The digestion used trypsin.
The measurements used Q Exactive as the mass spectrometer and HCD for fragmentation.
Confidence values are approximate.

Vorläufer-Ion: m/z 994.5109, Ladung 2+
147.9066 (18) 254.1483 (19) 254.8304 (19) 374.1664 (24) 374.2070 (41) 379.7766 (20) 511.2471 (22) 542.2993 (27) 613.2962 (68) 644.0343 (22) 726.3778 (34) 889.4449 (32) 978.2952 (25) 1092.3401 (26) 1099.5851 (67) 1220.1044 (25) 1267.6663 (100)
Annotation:
* 613.2962 = y4
* 726.3778 = y5
* 1267.6663 = y10
* 889.4449 = b10
* 1099.5851 = b12
* 254.1483 = b3-H2O
* 374.2070 = int. PIY
* 542.2993 = int. PAPIY
Likeliest peptide: LTGSGASFPAPIYLTW[+31.9898]FK
P(correct): 40%